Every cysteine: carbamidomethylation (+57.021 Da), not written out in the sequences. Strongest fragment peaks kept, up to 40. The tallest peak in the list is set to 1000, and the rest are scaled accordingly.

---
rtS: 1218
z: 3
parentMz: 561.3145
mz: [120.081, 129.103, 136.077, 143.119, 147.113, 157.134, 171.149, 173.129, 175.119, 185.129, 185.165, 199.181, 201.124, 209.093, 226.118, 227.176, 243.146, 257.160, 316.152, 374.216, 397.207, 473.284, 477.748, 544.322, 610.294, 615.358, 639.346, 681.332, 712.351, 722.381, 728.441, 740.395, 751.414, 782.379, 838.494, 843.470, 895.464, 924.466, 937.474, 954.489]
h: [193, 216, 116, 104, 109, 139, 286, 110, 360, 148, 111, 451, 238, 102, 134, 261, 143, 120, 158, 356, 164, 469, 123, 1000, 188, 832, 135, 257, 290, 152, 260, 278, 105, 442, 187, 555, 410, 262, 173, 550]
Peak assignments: y(1) 175.12, y(3) 374.22, y(4) 473.28, y(5) 544.32, y(6) 615.36, y(7) 728.44, y(8) 843.47, b(2) 243.15, b(6) 639.35, b(7) 740.40, b(9) 954.49, b(9)++ 477.75, b(2)-NH3 226.12, b(7)-H2O 722.38, LA-CO internal 157.13, TV-CO internal 173.13, LA internal 185.13, TV internal 201.12, DTV internal 316.15, PLAD internal 397.21
Candidate: NKPLADTVDLAAVAQR [99%]
Mods: none; Formula: C72H124N22O24; Mass error: +3.4 ppm; Matched intensity: 59%; Stretches of unproven order: N1-K2, P3-D6, A14-Q15

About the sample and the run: Proteins were proteolysed with trypsin. Instrument: Q Exactive HF; fragmentation: HCD.